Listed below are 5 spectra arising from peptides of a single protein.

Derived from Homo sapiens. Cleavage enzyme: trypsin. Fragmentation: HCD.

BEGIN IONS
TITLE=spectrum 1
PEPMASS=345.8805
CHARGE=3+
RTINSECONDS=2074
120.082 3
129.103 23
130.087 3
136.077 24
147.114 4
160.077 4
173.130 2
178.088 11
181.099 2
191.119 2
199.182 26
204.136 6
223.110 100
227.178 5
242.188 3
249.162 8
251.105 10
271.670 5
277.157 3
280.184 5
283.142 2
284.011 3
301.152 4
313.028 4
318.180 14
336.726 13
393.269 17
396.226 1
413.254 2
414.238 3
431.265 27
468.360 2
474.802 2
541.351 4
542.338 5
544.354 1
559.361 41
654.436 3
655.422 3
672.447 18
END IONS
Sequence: SYLLKINGK
Reliability: 0.99
Peaks accounted for: 147.114 (y1), 204.136 (y2), 318.180 (y3), 431.265 (y4), 559.361 (y5), 280.184 (y5^2), 672.447 (y6), 336.726 (y6^2), 393.269 (y7^2), 474.802 (y8^2), 251.105 (b2), 129.103 (y1-18), 130.087 (y1-17), 301.152 (y3-17), 413.254 (y4-18), 414.238 (y4-17), 542.338 (y5-17), 271.670 (y5-17^2), 655.422 (y6-17), 223.110 (a2), 199.182 (int LL-28), 227.178 (int LL), 242.188 (int LK), 249.162 (int YL-28), 277.157 (int YL), 468.360 (int LLKI), 136.077 (immonium Y)

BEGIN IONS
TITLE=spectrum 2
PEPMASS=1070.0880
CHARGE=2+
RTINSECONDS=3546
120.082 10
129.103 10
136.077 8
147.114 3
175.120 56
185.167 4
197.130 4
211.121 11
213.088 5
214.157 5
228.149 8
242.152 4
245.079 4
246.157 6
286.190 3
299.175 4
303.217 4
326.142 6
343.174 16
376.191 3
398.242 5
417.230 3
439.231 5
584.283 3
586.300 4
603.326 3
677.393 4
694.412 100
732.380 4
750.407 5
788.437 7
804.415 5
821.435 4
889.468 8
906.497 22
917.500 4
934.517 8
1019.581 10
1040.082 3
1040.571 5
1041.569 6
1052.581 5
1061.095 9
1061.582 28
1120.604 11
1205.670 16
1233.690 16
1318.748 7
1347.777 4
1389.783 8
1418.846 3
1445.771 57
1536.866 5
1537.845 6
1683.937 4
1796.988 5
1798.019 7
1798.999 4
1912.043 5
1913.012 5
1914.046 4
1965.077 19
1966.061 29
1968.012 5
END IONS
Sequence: ARDLFFALWIPDLFMKR
Reliability: 0.99
Peaks accounted for: 175.120 (y1), 303.217 (y2), 694.412 (y5), 906.497 (y7), 1019.581 (y8), 1205.670 (y9), 1318.748 (y10), 1389.783 (y11), 1536.866 (y12), 1683.937 (y13), 1796.988 (y14), 1912.043 (y15), 228.149 (b2), 343.174 (b3), 603.326 (b5), 750.407 (b6), 821.435 (b7), 934.517 (b8), 1120.604 (b9), 1233.690 (b10), 1445.771 (b12), 1965.077 (b16), 286.190 (y2-17), 417.230 (y3-17), 677.393 (y5-17), 889.468 (y7-17), 211.121 (b2-17), 326.142 (b3-17), 439.231 (b4-17), 586.300 (b5-17), 732.380 (b6-18), 804.415 (b7-17), 917.500 (b8-17), 1061.095 (prec-18^2), 1061.582 (prec-17^2), 213.088 (int PD), 376.191 (int DLF), 120.082 (immonium F)

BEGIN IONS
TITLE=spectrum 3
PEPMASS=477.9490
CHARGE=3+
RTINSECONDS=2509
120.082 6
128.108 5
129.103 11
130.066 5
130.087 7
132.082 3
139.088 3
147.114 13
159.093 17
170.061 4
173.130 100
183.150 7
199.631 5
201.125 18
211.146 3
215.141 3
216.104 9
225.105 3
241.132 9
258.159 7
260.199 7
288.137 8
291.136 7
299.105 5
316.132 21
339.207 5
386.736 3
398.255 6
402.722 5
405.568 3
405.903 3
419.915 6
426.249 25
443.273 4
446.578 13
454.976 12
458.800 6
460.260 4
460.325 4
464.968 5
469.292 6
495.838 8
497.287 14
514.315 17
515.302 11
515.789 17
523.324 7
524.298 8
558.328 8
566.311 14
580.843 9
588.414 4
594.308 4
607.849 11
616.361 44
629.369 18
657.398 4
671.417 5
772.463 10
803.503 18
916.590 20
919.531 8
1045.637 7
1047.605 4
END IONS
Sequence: TVWEISQKTVLK
Reliability: 0.99
Peaks accounted for: 147.114 (y1), 260.199 (y2), 588.414 (y5), 803.503 (y7), 916.590 (y8), 458.800 (y8^2), 1045.637 (y9), 523.324 (y9^2), 616.361 (y10^2), 201.125 (b2), 129.103 (y1-18), 130.087 (y1-17), 514.315 (y9-18^2), 607.849 (y10-17^2), 173.130 (a2), 288.137 (int WE-28), 316.132 (int WE), 159.093 (immonium W)

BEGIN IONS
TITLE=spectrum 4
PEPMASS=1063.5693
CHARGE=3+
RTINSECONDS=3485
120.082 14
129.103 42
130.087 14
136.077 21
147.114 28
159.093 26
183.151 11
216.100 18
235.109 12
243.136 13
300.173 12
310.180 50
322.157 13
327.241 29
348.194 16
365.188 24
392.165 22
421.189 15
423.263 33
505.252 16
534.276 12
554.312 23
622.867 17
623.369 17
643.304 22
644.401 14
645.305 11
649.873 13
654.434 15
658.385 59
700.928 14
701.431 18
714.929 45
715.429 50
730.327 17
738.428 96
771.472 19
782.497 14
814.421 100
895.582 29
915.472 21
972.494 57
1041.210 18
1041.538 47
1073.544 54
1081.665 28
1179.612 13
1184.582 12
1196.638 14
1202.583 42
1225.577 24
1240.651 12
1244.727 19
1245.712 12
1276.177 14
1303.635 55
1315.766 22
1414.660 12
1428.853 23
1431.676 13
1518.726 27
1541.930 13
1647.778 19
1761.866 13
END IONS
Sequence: KVVKAQQLWYAIIESQTETGTPYMLYK
Reliability: 0.99
Peaks accounted for: 147.114 (y1), 310.180 (y2), 423.263 (y3), 554.312 (y4), 814.421 (y6), 915.472 (y7), 972.494 (y8), 1073.544 (y9), 1202.583 (y10), 1303.635 (y11), 1518.726 (y13), 1647.778 (y14), 327.241 (b3), 654.434 (b6), 782.497 (b7), 895.582 (b8), 1081.665 (b9), 1244.727 (b10), 622.867 (b10^2), 1315.766 (b11), 658.385 (b11^2), 1428.853 (b12), 714.929 (b12^2), 1541.930 (b13), 771.472 (b13^2), 129.103 (y1-18), 130.087 (y1-17), 1184.582 (y10-18), 1414.660 (y12-17), 649.873 (b11-17^2), 216.100 (int SQ), 235.109 (int YA), 243.136 (int IE), 300.173 (int LW), 348.194 (int YAI), 392.165 (int PYM), 421.189 (int WYA), 505.252 (int PYML), 534.276 (int LWYA), 136.077 (immonium Y), 159.093 (immonium W), 623.369 (b10^2+i), 715.429 (b12^2+i)

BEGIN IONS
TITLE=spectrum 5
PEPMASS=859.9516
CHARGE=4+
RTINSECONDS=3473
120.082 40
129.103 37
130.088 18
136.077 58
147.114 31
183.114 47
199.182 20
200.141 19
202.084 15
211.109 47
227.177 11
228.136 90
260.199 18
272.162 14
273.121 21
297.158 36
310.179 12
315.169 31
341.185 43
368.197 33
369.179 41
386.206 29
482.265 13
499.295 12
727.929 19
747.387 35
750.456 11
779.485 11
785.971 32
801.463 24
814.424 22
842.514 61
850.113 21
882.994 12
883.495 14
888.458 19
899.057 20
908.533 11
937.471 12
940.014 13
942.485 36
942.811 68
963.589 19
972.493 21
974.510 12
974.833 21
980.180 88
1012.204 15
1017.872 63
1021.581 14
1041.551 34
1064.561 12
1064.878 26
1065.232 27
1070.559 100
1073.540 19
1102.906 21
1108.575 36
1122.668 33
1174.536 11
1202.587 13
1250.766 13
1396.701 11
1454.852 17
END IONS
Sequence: LNSAIIYDRDFSYNYFGFKTLERSYLLK
Reliability: 0.99
Peaks accounted for: 147.114 (y1), 260.199 (y2), 779.485 (y6), 908.533 (y7), 1122.668 (y9), 1250.766 (y10), 1454.852 (y12), 727.929 (y12^2), 801.463 (y13^2), 882.994 (y14^2), 940.014 (y15^2), 942.485 (y22^3), 980.180 (y23^3), 1017.872 (y24^3), 1041.551 (y25^3), 1070.559 (y26^3), 1108.575 (y27^3), 228.136 (b2), 315.169 (b3), 386.206 (b4), 499.295 (b5), 129.103 (y1-18), 130.088 (y1-17), 211.109 (b2-17), 297.158 (b3-18), 368.197 (b4-18), 369.179 (b4-17), 482.265 (b5-17), 200.141 (a2), 199.182 (int II-28), 202.084 (int NS), 227.177 (int II), 272.162 (int SAI), 273.121 (int NSA), 120.082 (immonium F), 136.077 (immonium Y), 883.495 (y14^2+i)

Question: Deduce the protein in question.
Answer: Ribonucleoside-diphosphate reductase large subunit (RRM1, P23921).

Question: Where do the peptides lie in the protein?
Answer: LNSAIIYDRDFSYNYFGFKTLERSYLLK (131-158), SYLLKINGK (154-162), ARDLFFALWIPDLFMKR (325-341), KVVKAQQLWYAIIESQTETGTPYMLYK (382-408), TVWEISQKTVLK (682-693).

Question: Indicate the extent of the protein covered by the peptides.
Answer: The coverage comes to 88 of 792 residues, or 11%.